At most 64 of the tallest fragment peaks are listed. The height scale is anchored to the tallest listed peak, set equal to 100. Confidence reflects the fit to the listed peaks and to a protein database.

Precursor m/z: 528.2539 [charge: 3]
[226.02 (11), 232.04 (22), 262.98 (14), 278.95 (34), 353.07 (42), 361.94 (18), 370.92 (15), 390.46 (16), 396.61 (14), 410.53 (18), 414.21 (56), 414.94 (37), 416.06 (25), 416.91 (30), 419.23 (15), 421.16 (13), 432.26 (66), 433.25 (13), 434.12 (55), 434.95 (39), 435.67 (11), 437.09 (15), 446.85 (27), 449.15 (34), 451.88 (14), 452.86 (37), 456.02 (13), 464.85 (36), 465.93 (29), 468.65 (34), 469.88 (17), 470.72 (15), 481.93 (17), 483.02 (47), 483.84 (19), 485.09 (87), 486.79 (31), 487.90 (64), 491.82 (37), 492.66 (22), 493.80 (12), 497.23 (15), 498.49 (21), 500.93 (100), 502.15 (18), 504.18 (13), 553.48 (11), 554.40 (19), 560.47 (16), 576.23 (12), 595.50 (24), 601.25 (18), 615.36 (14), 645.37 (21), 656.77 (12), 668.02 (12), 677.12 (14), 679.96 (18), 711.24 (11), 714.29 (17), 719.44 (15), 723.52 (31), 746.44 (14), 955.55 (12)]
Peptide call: HSEKEPETNVAEGR, probability 99%
Modified residues: none
Molecular formula: C64H103N21O26
Calculated mass: 1581.7383 Da
Precursor mass error: +1.0 ppm
Share of listed intensity explained: 16%
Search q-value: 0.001
Source protein: Matrix-remodeling-associated protein 5 (MXRA5, Q9NR99)
Peak assignments:
m/z 432.26: y4
m/z 486.79: y9^2
m/z 723.52: y13^2
m/z 232.04: y2
m/z 645.37: y6
m/z 679.96: y12^2
m/z 419.23: b7^2
m/z 746.44: y7
m/z 615.36: y11^2
m/z 433.25: y4 iso1
m/z 576.23: b10^2

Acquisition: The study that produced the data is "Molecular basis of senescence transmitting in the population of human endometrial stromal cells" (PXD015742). Taxonomy: Homo sapiens. Recorded for this sample: strain: endometrial stromal cells from menstrual blood; material: conditioned medium (secretome); treatment: sublethal H2O2 oxidative stress (senescent); time: 7 days after oxidative stress; medium: serum-free DMEM/F12, 16 h conditioning. The peptides come from proteins digested with trypsin. Measurements were performed with LTQ Orbitrap Velos as the instrument. Fragment masses are of low resolution, good to about 0.5 m/z.